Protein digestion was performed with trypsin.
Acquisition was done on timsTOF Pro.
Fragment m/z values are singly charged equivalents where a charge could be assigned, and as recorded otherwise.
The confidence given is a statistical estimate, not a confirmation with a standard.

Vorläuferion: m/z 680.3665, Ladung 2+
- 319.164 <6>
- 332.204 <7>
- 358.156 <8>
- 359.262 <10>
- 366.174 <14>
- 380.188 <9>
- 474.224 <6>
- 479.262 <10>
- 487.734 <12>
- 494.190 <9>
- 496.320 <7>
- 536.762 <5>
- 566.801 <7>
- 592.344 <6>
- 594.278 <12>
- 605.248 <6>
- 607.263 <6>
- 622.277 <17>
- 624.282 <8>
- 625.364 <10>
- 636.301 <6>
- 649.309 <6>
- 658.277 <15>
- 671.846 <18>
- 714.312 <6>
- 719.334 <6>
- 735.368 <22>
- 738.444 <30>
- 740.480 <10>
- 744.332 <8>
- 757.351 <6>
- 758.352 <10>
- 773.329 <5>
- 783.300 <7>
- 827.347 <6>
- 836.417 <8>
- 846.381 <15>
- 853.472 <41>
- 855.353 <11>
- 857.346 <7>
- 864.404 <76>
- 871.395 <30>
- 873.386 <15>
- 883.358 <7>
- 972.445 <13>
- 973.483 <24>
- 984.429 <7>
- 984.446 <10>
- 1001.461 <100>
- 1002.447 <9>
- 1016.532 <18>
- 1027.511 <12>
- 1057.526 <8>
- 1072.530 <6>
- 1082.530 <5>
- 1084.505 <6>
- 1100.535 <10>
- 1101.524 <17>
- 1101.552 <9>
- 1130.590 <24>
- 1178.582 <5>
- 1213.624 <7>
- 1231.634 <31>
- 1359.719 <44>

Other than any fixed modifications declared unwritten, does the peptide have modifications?
No modifications to list.

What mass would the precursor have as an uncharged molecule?
(m/z − 1.00728) × 2 = 1358.718 Da.

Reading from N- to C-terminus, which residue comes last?
Residue: lysine (K).

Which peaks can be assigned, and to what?
y3+	359.26
y4+	496.32
y5+	625.36
y6+	738.44
y7+	853.47
y8+	1016.53
y9+	1130.59
y10+	1231.63
b5+	622.28
b6+	735.37
b7+	864.40
b8+	1001.46
b9+	1100.54
b10+	1213.62
b5-NH3+	605.25
b7-H2O+	846.38
b8-NH3+	984.45
b9-H2O+	1082.53
a9+	1072.53
precursor-NH3++	671.85
precursor+	1359.72
DIE internal	358.16
EHV internal	366.17
IEH internal	380.19

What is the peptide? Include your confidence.
KTNYDIEHVIK (99%)

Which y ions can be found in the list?
y3, y4, y5, y6, y7, y8, y9 and y10.

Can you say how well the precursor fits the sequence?
Against the calculated m/z of 680.3670, the error is -0.7 ppm.

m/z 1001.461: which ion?
m/z 1001.461, ion b8+, the first 8 residues (KTNYDIEH), charge 1+.